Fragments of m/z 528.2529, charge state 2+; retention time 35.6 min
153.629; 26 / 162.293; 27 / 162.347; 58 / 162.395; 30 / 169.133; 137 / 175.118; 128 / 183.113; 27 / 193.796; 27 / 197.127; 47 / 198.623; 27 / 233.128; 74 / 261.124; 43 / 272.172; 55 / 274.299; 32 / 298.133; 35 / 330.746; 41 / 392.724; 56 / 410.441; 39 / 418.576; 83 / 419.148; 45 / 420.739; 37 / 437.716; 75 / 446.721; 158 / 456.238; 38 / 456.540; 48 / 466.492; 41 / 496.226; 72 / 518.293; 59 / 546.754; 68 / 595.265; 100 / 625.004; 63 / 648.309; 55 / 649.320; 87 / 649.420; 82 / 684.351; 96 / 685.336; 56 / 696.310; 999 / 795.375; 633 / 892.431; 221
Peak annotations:
169.13  int(PV-CO)
175.12  y1
197.13  int(PV)
233.13  a2
261.12  b2
272.17  y2
298.13  y4²⁺
437.72  y7-H2O²⁺
446.72  y7²⁺
595.27  y4
696.31  y5
795.38  y6
892.43  y7
Call: YPVTYC[+57.0215]PR (confident)
PTMs: carbamidomethylation on C6; Monoisotopic mass: 1054.4906 Da; Explained intensity: 67%; Bonds covered: 6 of 7; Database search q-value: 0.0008; From protein: Metabotropic glutamate receptor 1 (LOC113109861, A0A6P6QBM5); Residues: 952-959; Order not shown by the fragments: Y5-C6

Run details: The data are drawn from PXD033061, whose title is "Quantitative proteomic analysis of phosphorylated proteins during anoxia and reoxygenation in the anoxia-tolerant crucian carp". The biological material was derived from Carassius carassius. Conditions of this sample: material: brain; extract: phosphopeptides (TiO2 enrichment). The proteins had been digested by trypsin. The measurements were made on Q Exactive.